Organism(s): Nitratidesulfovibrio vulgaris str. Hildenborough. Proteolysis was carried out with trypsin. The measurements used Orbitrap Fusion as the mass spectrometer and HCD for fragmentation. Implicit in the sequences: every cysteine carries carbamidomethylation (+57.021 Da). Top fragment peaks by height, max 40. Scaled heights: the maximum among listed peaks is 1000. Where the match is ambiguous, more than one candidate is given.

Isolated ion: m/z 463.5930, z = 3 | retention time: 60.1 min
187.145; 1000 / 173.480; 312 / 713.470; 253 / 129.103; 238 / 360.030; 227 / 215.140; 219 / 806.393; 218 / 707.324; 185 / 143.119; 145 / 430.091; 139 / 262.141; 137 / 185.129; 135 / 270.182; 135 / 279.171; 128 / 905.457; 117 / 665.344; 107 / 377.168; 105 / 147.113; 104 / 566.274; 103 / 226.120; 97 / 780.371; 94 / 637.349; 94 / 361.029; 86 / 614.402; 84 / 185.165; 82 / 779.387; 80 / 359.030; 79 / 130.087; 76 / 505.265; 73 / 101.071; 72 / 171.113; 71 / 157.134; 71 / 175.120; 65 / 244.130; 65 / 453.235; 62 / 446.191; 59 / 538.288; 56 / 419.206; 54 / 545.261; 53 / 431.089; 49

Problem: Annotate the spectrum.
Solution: 147.113 -> y1, 262.141 -> y2, 377.168 -> y3, 505.265 -> y4, 707.324 -> y6, 806.393 -> y7, 905.457 -> y8, 453.235 -> y8^2+, 538.288 -> y10^2+, 215.140 -> b2, 129.103 -> y1-H2O, 130.087 -> y1-NH3, 244.130 -> y2-H2O, 187.145 -> a2, 143.119 -> int. GI-CO, 171.113 -> int. GI, 270.182 -> int. LVG, 446.191 -> int. SDKN[Deamidated]

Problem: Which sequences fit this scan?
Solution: TLVGIVVSDKN[Deamidated]DK [near certain]